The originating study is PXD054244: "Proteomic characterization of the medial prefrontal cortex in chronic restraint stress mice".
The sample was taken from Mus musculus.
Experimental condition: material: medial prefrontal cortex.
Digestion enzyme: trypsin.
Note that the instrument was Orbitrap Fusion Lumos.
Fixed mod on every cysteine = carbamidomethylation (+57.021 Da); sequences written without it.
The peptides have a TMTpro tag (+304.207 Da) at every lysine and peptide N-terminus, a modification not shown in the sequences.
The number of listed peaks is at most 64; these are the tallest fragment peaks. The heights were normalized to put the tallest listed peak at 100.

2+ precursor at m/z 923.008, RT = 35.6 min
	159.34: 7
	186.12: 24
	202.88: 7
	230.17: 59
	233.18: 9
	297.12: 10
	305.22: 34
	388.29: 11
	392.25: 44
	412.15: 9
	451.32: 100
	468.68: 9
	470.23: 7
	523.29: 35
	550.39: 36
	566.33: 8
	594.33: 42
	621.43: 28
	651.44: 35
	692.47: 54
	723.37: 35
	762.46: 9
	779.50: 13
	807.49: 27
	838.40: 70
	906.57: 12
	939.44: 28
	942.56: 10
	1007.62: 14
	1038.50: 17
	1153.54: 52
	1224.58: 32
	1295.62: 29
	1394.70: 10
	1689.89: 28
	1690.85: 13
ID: SMAEDTVDAAVK
Assignment confidence: 0.99
Intensity explained: 73%; Cleavages seen: 11 of 11; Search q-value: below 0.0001; Protein: Glycerol-3-phosphate dehydrogenase, mitochondrial (Gpd2, Q64521); Protein positions: 442-453; Order taken from the database: none
Ions assigned: cleaved tag = 305.22 | b1 = 392.25 | y1 = 451.32 | b2 = 523.29 | y2 = 550.39 | a3 = 566.33 | b3 = 594.33 | y3 = 621.43 | y4 = 692.47 | b4 = 723.37 | y5 = 807.49 | b5 = 838.40 | y6 = 906.57 | b6 = 939.44 | y7 = 1007.62 | b7 = 1038.50 | b8 = 1153.54 | b9 = 1224.58 | b10 = 1295.62 | b11 = 1394.70